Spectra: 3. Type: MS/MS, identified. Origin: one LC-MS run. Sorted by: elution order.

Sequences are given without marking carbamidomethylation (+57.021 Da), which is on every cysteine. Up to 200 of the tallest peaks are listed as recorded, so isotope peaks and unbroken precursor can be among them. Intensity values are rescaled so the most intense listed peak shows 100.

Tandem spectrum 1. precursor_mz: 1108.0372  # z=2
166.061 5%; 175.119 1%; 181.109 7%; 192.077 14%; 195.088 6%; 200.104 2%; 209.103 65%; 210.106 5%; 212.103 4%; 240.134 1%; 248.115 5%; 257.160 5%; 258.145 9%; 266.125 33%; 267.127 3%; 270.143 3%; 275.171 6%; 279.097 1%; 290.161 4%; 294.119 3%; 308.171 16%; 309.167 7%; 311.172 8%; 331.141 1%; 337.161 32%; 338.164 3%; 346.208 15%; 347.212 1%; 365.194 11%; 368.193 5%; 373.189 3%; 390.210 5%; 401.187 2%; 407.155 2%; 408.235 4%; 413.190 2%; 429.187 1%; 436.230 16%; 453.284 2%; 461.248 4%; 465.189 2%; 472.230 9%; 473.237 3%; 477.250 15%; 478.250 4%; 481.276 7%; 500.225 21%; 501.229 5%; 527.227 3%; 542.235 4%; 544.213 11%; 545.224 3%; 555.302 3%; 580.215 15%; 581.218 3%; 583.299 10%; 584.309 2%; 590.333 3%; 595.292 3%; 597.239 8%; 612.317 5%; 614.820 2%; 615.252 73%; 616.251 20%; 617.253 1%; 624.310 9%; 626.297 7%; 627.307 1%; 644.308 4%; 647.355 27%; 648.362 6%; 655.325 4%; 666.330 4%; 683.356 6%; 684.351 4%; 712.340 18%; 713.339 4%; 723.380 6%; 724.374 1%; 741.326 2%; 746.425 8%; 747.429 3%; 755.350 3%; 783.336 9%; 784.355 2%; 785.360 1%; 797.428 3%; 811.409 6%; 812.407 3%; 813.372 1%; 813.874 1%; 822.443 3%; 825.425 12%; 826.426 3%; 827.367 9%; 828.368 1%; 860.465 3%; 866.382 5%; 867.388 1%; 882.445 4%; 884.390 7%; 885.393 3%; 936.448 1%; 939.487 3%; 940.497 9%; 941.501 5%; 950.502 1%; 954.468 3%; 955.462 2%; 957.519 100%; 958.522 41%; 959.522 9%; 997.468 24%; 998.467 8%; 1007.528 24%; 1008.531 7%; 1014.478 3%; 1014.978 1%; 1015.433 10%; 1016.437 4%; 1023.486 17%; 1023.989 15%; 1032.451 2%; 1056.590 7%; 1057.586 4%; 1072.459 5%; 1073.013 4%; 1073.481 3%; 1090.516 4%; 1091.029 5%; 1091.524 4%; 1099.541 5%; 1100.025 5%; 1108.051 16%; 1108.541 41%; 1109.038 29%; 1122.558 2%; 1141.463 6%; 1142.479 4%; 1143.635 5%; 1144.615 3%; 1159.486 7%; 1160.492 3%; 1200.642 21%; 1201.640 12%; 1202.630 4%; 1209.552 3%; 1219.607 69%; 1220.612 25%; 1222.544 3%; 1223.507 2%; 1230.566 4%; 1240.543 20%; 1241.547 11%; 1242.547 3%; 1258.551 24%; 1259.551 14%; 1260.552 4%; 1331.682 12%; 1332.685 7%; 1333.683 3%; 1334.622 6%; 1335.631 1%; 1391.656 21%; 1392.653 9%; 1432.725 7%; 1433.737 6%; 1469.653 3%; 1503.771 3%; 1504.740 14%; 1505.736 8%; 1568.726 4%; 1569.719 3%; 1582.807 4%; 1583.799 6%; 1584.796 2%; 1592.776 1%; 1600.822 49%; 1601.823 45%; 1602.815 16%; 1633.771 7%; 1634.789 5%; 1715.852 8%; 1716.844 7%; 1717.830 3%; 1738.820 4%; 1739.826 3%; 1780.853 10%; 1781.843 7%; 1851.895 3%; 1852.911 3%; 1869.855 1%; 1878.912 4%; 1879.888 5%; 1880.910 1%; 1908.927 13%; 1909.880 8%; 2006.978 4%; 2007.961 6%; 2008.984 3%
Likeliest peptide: AHGAYDPATMGSVPNVGLMAQK (99%)
Identified fragments:
| m/z | ion |
|---|---|
| 275.171 | y2 +QK |
| 346.208 | y3 +A |
| 477.250 | y4 +M |
| 590.333 | y5 +L |
| 647.355 | y6 +G |
| 746.425 | y7 +V |
| 860.465 | y8 +N |
| 957.519 | y9 +P |
| 1056.590 | y10 +V |
| 1200.642 | y12 +GS |
| 1331.682 | y13 +M |
| 1432.725 | y14 +T |
| 1503.771 | y15 +A |
| 1600.822 | y16 +P |
| 1715.852 | y17 +D |
| 1878.912 | y18 +Y |
| 2006.978 | y20 +GA |
| 209.103 | b2 +AH |
| 266.125 | b3 +G |
| 337.161 | b4 +A |
| 500.225 | b5 +Y |
| 615.252 | b6 +D |
| 783.336 | b8 +PA |
| 884.390 | b9 +T |
| 1015.433 | b10 +M |
| 1072.459 | b11 +G |
| 1159.486 | b12 +S |
| 1258.551 | b13 +V |
| 1469.653 | b15 +PN |
| 1568.726 | b16 +V |
| 813.372 | b17++ +G |
| 1738.820 | b18 +L |
| 1869.855 | b19 +M |
| 257.160 | y2-H2O |
| 258.145 | y2-NH3 |
| 940.497 | y9-NH3 |
| 1582.807 | y16-H2O |
| 1583.799 | y16-NH3 |
| 248.115 | b3-H2O |
| 597.239 | b6-H2O |
| 866.382 | b9-H2O |
| 1141.463 | b12-H2O |
| 1240.543 | b13-H2O |
| 181.109 | a2 |
| 309.167 | a4 |
| 472.230 | a5 |
| 755.350 | a8 |
| 1230.566 | a13 |
| 195.088 | internal HG |
| 200.104 | internal AQ |
| 212.103 | internal PN |
| 270.143 | internal PAT |
| 279.097 | internal YD |
| 311.172 | internal VPN |
| 331.141 | internal MAQ |
| 368.193 | internal PNVG |
| 373.189 | internal GLMA |
| 401.187 | internal PATM |
| 407.155 | internal GAYD |
| 429.187 | internal HGAY |
| 481.276 | internal PNVGL |
| 612.317 | internal PNVGLM |
| 210.106 | b2 13C |
| 267.127 | b3 13C |
| 338.164 | b4 13C |
| 347.212 | y3 13C |
| 473.237 | a5 13C |
| 478.250 | y4 13C |
| 501.229 | b5 13C |
| 616.251 | b6 13C |
| 617.253 | b6 13C2 |
| 648.362 | y6 13C |
| 747.429 | y7 13C |
| 813.874 | b17++ 13C |
| 867.388 | b9-H2O 13C |
| 885.393 | b9 13C |
| 941.501 | y9-NH3 13C |
| 958.522 | y9 13C |
| 959.522 | y9 13C2 |
| 1016.437 | b10 13C |
| 1057.586 | y10 13C |
| 1160.492 | b12 13C |
| 1201.640 | y12 13C |
| 1241.547 | b13-H2O 13C |
| 1242.547 | b13-H2O 13C2 |
| 1259.551 | b13 13C |
| 1260.552 | b13 13C2 |
| 1332.685 | y13 13C |
| 1333.683 | y13 13C2 |
| 1433.737 | y14 13C |
| 1569.719 | b16 13C |
| 1584.796 | y16-NH3 13C |
| 1601.823 | y16 13C |
| 1602.815 | y16 13C2 |
| 1716.844 | y17 13C |
| 1739.826 | b18 13C |

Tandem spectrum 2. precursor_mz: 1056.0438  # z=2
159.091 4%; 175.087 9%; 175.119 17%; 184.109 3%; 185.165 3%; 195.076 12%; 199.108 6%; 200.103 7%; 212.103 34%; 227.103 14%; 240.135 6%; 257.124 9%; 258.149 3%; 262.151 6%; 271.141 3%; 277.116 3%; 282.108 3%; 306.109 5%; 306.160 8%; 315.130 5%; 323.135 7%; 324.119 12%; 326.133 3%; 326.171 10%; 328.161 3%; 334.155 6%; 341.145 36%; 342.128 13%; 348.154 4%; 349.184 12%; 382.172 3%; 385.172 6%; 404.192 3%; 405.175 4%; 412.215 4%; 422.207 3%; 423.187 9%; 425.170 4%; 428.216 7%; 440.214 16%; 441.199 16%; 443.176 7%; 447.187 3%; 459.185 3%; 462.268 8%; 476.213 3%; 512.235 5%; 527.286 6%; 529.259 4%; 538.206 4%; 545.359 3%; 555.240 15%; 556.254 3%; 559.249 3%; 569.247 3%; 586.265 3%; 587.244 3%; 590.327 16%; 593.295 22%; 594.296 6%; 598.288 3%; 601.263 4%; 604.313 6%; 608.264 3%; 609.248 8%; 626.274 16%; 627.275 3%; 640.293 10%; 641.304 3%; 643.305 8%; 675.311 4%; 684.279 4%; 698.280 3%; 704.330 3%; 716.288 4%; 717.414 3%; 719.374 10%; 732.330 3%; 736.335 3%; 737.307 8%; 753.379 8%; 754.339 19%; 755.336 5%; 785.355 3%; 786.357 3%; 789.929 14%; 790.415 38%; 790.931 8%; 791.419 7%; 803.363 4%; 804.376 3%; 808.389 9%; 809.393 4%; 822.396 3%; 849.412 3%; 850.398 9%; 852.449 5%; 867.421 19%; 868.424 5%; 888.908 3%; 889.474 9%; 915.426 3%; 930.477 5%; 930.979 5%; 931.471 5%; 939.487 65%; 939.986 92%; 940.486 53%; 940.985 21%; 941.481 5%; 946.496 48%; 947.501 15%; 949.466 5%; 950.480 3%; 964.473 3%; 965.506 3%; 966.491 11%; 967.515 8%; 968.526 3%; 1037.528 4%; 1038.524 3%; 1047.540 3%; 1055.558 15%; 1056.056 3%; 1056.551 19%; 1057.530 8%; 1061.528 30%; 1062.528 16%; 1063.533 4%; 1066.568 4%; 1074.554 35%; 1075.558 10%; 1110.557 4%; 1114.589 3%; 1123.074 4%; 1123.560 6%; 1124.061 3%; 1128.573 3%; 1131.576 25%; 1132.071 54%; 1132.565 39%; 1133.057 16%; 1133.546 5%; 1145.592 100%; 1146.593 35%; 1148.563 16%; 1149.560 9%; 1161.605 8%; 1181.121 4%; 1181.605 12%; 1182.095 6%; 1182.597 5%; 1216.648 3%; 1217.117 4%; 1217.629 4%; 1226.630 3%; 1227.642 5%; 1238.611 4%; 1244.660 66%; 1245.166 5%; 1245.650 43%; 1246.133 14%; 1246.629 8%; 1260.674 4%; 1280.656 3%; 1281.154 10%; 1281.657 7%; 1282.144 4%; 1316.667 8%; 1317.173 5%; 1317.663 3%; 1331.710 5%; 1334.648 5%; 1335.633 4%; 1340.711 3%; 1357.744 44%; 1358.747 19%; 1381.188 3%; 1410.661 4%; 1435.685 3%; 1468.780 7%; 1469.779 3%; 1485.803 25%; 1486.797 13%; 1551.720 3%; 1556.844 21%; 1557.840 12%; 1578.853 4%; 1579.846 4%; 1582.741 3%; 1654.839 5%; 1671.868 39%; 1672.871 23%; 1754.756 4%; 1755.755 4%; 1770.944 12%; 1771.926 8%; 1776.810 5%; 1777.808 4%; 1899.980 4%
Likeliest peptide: NPEVDAQLVAQGVAEQLSSR (99%)
Identified fragments:
| m/z | ion |
|---|---|
| 175.119 | y1 +R |
| 262.151 | y2 +S |
| 349.184 | y3 +S |
| 462.268 | y4 +L |
| 590.327 | y5 +Q |
| 719.374 | y6 +E |
| 889.474 | y8 +VA |
| 946.496 | y9 +G |
| 1074.554 | y10 +Q |
| 1145.592 | y11 +A |
| 1244.660 | y12 +V |
| 1357.744 | y13 +L |
| 1485.803 | y14 +Q |
| 1556.844 | y15 +A |
| 1671.868 | y16 +D |
| 1770.944 | y17 +V |
| 1899.980 | y18 +E |
| 212.103 | b2 +NP |
| 341.145 | b3 +E |
| 440.214 | b4 +V |
| 555.240 | b5 +D |
| 626.274 | b6 +A |
| 754.339 | b7 +Q |
| 867.421 | b8 +L |
| 966.491 | b9 +V |
| 1037.528 | b10 +A |
| 1128.573 | y11-NH3 |
| 1227.642 | y12-NH3 |
| 1340.711 | y13-NH3 |
| 1468.780 | y14-NH3 |
| 1654.839 | y16-NH3 |
| 195.076 | b2-NH3 |
| 323.135 | b3-H2O |
| 324.119 | b3-NH3 |
| 422.207 | b4-H2O |
| 423.187 | b4-NH3 |
| 608.264 | b6-H2O |
| 609.248 | b6-NH3 |
| 737.307 | b7-NH3 |
| 849.412 | b8-H2O |
| 850.398 | b8-NH3 |
| 949.466 | b9-NH3 |
| 1148.563 | b11-NH3 |
| 184.109 | a2 |
| 199.108 | internal PE-CO |
| 200.103 | internal AQ |
| 227.103 | internal PE |
| 257.124 | internal AQG |
| 315.130 | internal DAQ |
| 326.171 | internal PEV |
| 428.216 | internal DAQL |
| 441.199 | internal PEVD |
| 512.235 | internal PEVDA |
| 640.293 | internal PEVDAQ |
| 627.275 | b6 13C |
| 755.336 | b7 13C |
| 868.424 | b8 13C |
| 947.501 | y9 13C |
| 1038.524 | b10 13C |
| 1075.558 | y10 13C |
| 1146.593 | y11 13C |
| 1149.560 | b11-NH3 13C |
| 1358.747 | y13 13C |
| 1469.779 | y14-NH3 13C |
| 1486.797 | y14 13C |
| 1557.840 | y15 13C |
| 1672.871 | y16 13C |
Probably co-isolated: FWPEDTWSPGVSQPSFDK/2 at m/z 1055.48, with b2 334.155, y5 593.295, y7 808.389, y9 964.473, y10 1061.528, y13 1435.685, y16 1776.810

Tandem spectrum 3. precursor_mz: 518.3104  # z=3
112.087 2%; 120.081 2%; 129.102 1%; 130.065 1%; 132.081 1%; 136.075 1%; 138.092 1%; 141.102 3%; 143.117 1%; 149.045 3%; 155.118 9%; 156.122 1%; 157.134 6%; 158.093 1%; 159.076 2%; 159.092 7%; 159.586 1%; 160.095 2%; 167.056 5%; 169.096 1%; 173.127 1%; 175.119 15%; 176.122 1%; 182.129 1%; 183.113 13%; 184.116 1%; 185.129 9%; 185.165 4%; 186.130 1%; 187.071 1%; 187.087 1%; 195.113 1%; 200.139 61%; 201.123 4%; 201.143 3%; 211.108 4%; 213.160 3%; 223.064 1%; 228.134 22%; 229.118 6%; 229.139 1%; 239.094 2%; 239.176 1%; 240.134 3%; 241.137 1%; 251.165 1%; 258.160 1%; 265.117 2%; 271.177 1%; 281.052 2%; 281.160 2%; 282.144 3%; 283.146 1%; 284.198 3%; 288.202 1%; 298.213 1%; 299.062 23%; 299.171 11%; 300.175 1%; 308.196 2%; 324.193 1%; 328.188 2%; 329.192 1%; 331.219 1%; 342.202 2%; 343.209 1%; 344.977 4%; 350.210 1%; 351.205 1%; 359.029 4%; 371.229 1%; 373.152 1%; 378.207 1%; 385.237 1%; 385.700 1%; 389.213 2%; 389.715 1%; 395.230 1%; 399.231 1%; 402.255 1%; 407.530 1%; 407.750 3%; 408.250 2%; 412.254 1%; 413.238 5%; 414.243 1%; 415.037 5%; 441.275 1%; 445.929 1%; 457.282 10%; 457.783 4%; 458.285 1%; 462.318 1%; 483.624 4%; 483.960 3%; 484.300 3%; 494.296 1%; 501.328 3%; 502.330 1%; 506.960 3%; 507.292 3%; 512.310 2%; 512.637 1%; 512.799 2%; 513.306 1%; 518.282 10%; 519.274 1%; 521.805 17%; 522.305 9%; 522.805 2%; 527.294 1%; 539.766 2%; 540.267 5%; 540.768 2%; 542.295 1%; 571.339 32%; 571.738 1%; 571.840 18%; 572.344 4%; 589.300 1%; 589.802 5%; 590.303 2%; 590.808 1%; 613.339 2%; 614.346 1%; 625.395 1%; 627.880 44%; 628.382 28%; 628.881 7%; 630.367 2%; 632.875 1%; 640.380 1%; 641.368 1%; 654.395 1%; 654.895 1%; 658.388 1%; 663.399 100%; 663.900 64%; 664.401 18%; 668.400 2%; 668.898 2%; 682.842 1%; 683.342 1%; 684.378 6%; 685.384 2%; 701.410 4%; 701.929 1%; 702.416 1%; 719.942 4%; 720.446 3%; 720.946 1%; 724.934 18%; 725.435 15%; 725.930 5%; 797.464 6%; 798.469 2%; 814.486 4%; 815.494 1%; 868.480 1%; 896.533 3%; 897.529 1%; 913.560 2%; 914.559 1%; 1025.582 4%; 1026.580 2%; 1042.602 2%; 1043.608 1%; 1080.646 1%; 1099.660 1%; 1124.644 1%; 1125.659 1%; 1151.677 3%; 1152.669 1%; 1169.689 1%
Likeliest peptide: NLALVEVLAEVARR (99%)
Identified fragments:
| m/z | ion |
|---|---|
| 175.119 | y1 +R |
| 331.219 | y2 +R |
| 402.255 | y3 +A |
| 501.328 | y4 +V |
| 251.165 | y4++ |
| 630.367 | y5 +E |
| 701.410 | y6 +A |
| 351.205 | y6++ |
| 814.486 | y7 +L |
| 407.750 | y7++ |
| 913.560 | y8 +V |
| 457.282 | y8++ |
| 1042.602 | y9 +E |
| 521.805 | y9++ |
| 571.339 | y10++ +V |
| 627.880 | y11++ +L |
| 663.399 | y12++ +A |
| 719.942 | y13++ +L |
| 228.134 | b2 +NL |
| 299.171 | b3 +A |
| 412.254 | b4 +L |
| 1151.677 | b11 |
| 158.093 | y1-NH3 |
| 484.300 | y4-NH3 |
| 613.339 | y5-NH3 |
| 684.378 | y6-NH3 |
| 342.202 | y6-H2O++ |
| 797.464 | y7-NH3 |
| 399.231 | y7-NH3++ |
| 896.533 | y8-NH3 |
| 1025.582 | y9-NH3 |
| 512.799 | y9-H2O++ |
| 1124.644 | y10-NH3 |
| 654.395 | y12-H2O++ |
| 211.108 | b2-NH3 |
| 281.160 | b3-H2O |
| 282.144 | b3-NH3 |
| 395.230 | b4-NH3 |
| 494.296 | b5-NH3 |
| 200.139 | a2 |
| 271.177 | a3 |
| 512.310 | p-H2O+++ |
| 512.637 | p-NH3+++ |
| 157.134 | internal LA-CO |
| 185.129 | internal LA |
| 185.165 | internal LV-CO |
| 201.123 | internal VE-CO |
| 213.160 | internal LV |
| 229.118 | internal VE |
| 284.198 | internal ALV |
| 298.213 | internal LAL |
| 328.188 | internal VEV |
| 413.238 | internal ALVE |
| 112.087 | Imm-R-NH3 |
| 176.122 | y1 13C |
| 186.130 | internal LA 13C |
| 201.143 | a2 13C |
| 229.139 | b2 13C |
| 283.146 | b3-NH3 13C |
| 300.175 | b3 13C |
| 329.192 | internal VEV 13C |
| 408.250 | y7++ 13C |
| 414.243 | internal ALVE 13C |
| 457.783 | y8++ 13C |
| 458.285 | y8++ 13C2 |
| 502.330 | y4 13C |
| 522.305 | y9++ 13C |
| 522.805 | y9++ 13C2 |
| 571.840 | y10++ 13C |
| 572.344 | y10++ 13C2 |
| 614.346 | y5-NH3 13C |
| 628.382 | y11++ 13C |
| 628.881 | y11++ 13C2 |
| 654.895 | y12-H2O++ 13C |
| 663.900 | y12++ 13C |
| 664.401 | y12++ 13C2 |
| 685.384 | y6-NH3 13C |
| 702.416 | y6 13C |
| 720.446 | y13++ 13C |
| 720.946 | y13++ 13C2 |
| 798.469 | y7-NH3 13C |
| 815.494 | y7 13C |
| 897.529 | y8-NH3 13C |
| 914.559 | y8 13C |
| 1026.580 | y9-NH3 13C |
| 1043.608 | y9 13C |

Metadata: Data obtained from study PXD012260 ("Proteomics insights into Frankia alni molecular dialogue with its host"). Sample from Frankia alni ACN14a. The digestion used trypsin. Mass spectrometer used: Q Exactive.